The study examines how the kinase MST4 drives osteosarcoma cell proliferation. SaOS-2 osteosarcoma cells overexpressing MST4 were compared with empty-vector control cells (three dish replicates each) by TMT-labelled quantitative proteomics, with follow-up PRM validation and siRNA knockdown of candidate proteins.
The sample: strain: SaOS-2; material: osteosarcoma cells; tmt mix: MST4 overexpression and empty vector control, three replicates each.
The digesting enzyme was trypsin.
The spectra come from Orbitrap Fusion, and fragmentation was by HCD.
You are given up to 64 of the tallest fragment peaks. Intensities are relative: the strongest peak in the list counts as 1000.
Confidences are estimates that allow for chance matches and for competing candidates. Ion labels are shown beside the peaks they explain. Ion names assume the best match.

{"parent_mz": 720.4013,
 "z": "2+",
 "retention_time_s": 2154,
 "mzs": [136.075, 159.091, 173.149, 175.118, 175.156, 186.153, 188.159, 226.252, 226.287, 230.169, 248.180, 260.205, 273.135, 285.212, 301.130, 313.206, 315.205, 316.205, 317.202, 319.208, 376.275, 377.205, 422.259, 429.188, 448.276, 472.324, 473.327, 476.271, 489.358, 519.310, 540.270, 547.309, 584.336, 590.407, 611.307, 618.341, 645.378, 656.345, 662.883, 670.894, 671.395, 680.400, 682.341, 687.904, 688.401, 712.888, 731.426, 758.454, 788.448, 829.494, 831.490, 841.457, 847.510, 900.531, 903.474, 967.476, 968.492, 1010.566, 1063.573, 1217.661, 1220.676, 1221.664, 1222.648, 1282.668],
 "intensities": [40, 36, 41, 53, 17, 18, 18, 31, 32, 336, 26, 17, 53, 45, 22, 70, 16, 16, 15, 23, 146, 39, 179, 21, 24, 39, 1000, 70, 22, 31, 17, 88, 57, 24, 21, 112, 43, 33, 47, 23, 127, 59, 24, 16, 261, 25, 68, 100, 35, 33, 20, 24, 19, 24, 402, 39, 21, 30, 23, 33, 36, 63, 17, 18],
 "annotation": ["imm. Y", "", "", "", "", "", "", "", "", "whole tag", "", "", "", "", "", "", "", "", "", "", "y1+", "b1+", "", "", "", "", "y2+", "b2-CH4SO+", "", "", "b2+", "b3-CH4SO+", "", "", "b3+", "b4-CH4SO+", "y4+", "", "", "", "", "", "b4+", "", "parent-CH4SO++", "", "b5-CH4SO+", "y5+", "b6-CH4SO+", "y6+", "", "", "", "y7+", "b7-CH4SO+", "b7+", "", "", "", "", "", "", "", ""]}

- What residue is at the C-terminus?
  Residue: lysine (K).

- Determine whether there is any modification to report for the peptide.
  Yes, it is modified: a TMT 6/10/11-plex tag on the N-terminus, oxidation on M1 and a TMT 6/10/11-plex tag on K9.

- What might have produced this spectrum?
  [TMT6plex]-M[Oxidation]YAALGDPK[TMT6plex] (confident)

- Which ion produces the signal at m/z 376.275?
  m/z 376.275 is assigned as y1+, that is, the last residue (K), charge 1+.

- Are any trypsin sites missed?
  No site was missed.